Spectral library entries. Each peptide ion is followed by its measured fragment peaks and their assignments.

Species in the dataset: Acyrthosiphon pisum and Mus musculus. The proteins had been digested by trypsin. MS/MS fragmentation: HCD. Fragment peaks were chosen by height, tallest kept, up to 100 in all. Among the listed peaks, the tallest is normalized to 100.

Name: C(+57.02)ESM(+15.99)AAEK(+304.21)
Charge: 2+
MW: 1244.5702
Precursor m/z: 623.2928
m/z	intensidad	asignación
110.071	40
112.076	7
112.087	11
115.087	9
116.017	6
136.039	6
136.076	11
143.082	4
153.066	7
154.050	12
157.109	6
158.093	6
160.043	12
161.038	5
171.076	18
175.119	38
176.020	6
178.053	100
181.061	7
184.073	50
192.015	4
199.054	15
199.071	19
210.025	40
213.033	8
219.078	6
220.075	6
230.171	21
235.075	22
242.114	5
244.076	5
248.071	7
262.086	40	a2
272.070	5	b2-H2O
273.054	6
288.203	5
290.081	42	b2
290.117	5	M(+15.99)AA internal
305.215	16	cleaved tag
306.111	17	SM(+15.99)A internal
328.097	6
346.107	8
359.102	27	b3-H2O
374.103	6
377.113	38	b3
388.288	11
394.163	36
397.118	5
403.128	6
442.140	5
446.759	5
451.320	70	y1
455.272	8
484.258	13
484.593	11
484.927	7
489.111	5
506.137	15	b4-H2O
512.294	6
516.254	9
524.148	6	b4
531.188	5	b5-CH4SO
532.282	7
534.971	6
540.804	17
550.953	16
551.286	22
551.622	8
559.302	60
562.352	16	y2-H2O
580.363	89	y2
591.293	8	parent-CH4SO++
602.225	8	b6-CH4SO
605.197	15
605.832	5
614.304	8
633.390	6	y3-H2O
647.822	6
648.325	13
651.399	99	y3
661.308	5
676.396	8
681.329	10
681.830	14
704.351	7
722.383	5
722.436	93	y4
745.852	6
746.353	16
801.864	10
805.473	20	y5-CH4SO
810.372	14
810.874	33
869.472	6	y5
874.496	5
885.442	6
890.890	6
892.506	27	y6-CH4SO
956.507	10	y6
1106.487	7
Match probability: 99%

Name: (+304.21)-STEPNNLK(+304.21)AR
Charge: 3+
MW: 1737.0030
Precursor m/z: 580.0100
m/z	intensidad	asignación
110.071	6
112.087	3	immonium R-NH3
115.087	2
136.075	3
157.097	3
158.092	3	y1-NH3
158.420	2
175.119	17	y1
175.156	2
178.053	5
185.092	3
210.025	4
212.103	3
217.082	2
229.129	2	y2-NH3
230.170	13
233.180	2
246.156	3	y2
269.124	7
305.214	7	cleaved tag
326.146	3	PNN internal
388.288	6
392.246	6	b1
451.320	4
461.305	2
493.294	7	b2
548.372	7
550.332	2	y7-NH3++
558.844	24	y7++
574.335	3	parent-NH3+++
594.341	6	a3
604.329	2	b3-H2O
622.336	32	b3
637.383	2
661.432	6	y3-NH3
673.889	6	y9++
678.458	4	y3
691.339	2
717.406	5
732.304	2
745.394	4
745.918	2
746.411	2
746.933	3	b8++
754.927	8
774.429	2
780.428	3
781.939	2
782.438	11
782.936	12
788.940	24
790.947	43
791.447	100
791.545	3	y4
804.944	4
805.444	7
833.433	4	b5
862.502	3
871.533	2	PNNLK(+304.21) internal
873.490	2
905.584	2	y5
944.537	2
947.476	4	b6
955.548	3
959.556	6
960.558	12
988.552	2
1019.626	2	y6
1060.559	3	b7
1099.657	4	y7-NH3
1116.681	26	y7
1190.649	2
1191.655	2
1245.723	4	y8
1277.682	2
1279.682	2
1334.702	2
1335.702	2
1346.773	4	y9
1351.723	3
1352.724	7
1398.714	3
1406.740	6
1407.743	8
1408.740	8
1410.751	7
1415.738	15
1421.758	2
1422.759	3
1423.765	31
1425.762	50
1427.776	38
1429.773	28
1433.804	2
1436.736	2
1443.737	4
1451.760	6
1453.757	12
1456.776	7
1458.772	5
Match probability: 99%

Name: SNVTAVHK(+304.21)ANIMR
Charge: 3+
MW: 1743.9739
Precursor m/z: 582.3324
m/z	intensidad	asignación
110.071	19	immonium H
115.050	12
145.097	2	TA-CO internal
157.061	17
158.092	2	y1-NH3
167.045	7
173.092	5	TA internal
174.087	9	a2
175.119	18	y1
183.113	2	VT-H2O internal
184.072	4	b2-H2O
185.056	13	b2-NH3
186.124	6	NV-CO internal
201.123	4	VT internal
202.082	100	b2
214.119	2	NV internal
230.170	6
237.134	2	VH internal
254.150	5
256.129	6
284.124	2	b3-NH3
285.688	2
289.133	2	y2-NH3
297.156	2
301.151	11	b3
305.214	7	cleaved tag
306.159	4	y2
323.225	3
367.161	7
378.228	2
384.188	7	b4-H2O
385.172	5	b4-NH3
388.288	9
391.900	7
402.198	4	b4
409.219	2	TAVH internal
410.202	2
418.298	3
419.244	3	y3
419.302	3
438.198	4
455.225	6	b5-H2O
461.304	2
465.761	3
473.236	4	b5
482.284	2	y10+++
482.618	3	y10+++ isotope
518.816	16	y6++
533.286	6	y4
573.813	6
574.314	11
578.832	2	y7-NH3++
587.346	41	y7++
604.323	24	y5
636.880	19	y8++
641.871	2
672.398	23	y9++
672.900	23	y9++ isotope
700.910	2
714.413	4	y10-NH3++
722.922	35	y10++
723.423	45	y10++ isotope
728.416	2
772.457	8	y11++
772.958	10	y11++ isotope
795.942	2
834.962	3
835.462	3
881.508	6
990.496	5
991.495	5
1001.543	2
1016.559	2
1017.564	5
1018.567	13
1019.567	17
1036.626	3	y6
1114.623	2
1115.629	2
1116.633	3
1117.636	9
1118.637	10
1173.686	3	y7
1187.671	4
1188.673	13
1215.673	2
1246.693	2
1272.697	4
1283.700	2
1284.704	3
1286.714	3
1287.714	3
1288.717	7
1289.720	21
1290.721	28
1318.712	2
1387.785	2
1388.788	6
1389.790	9
1514.798	2
Match probability: 99%